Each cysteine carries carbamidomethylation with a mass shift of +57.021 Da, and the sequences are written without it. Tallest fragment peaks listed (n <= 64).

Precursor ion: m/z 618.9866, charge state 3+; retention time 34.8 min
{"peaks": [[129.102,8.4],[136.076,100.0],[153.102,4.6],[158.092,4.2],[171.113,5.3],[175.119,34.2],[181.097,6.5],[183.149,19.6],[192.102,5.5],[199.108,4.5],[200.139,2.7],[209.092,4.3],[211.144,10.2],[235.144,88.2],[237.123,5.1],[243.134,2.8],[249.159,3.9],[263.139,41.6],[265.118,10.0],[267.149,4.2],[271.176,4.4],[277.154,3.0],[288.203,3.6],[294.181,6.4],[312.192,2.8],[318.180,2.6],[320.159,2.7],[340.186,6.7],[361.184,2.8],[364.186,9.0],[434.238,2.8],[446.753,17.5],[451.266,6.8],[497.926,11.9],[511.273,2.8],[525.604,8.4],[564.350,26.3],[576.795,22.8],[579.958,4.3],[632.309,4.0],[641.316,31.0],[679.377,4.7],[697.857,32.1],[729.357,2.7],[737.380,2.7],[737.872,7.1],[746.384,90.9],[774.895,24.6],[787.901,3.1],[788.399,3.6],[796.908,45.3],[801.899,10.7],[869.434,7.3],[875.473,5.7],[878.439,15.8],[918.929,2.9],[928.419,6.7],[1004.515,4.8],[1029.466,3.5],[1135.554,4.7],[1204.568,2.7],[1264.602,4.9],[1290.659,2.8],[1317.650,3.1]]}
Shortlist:
1. VYTPLEMEGRDIYIR (99%)
PTMs: none
Calculated mass: 1853.9346 Da
Matched intensity: 87%
Species: Aliivibrio salmonicida
Neutral mass: 1853.938 Da
Residues the ladder does not order: G9-R10
What each peak is:
mz,ion
175.119,y1
288.203,y2
451.266,y3
564.350,y4
679.377,y5
446.753,y7^2
511.273,y8^2
576.795,y9^2
641.316,y10^2
697.857,y11^2
746.384,y12^2
497.926,y12^3
796.908,y13^2
878.439,y14^2
263.139,b2
364.186,b3
158.092,y1-NH3
271.176,y2-NH3
434.238,y3-NH3
875.473,y7-NH3
1004.515,y8-NH3
1135.554,y9-NH3
1264.602,y10-NH3
632.309,y10-H2O^2
737.380,y12-H2O^2
737.872,y12-NH3^2
787.901,y13-H2O^2
788.399,y13-NH3^2
869.434,y14-H2O^2
235.144,a2
171.113,int. TP-CO
181.097,int. TP-H2O
183.149,int. PL-CO
199.108,int. TP
211.144,int. PL
237.123,int. YT-CO
243.134,int. LE
249.159,int. IY-CO
265.118,int. YT
277.154,int. IY
294.181,int. TPL-H2O
312.192,int. TPL
340.186,int. PLE
136.076,imm Y

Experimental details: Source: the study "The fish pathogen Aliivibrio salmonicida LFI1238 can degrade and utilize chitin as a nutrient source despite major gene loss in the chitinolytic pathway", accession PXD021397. The specimen is from Aliivibrio salmonicida LFI1238. Conditions of this sample: strain: LFI1238; medium: minimal medium with 1% beta-chitin as sole carbon source; time: mid-exponential phase. The sample was digested using trypsin. Instrument used: Q Exactive. Fragmentation used: HCD.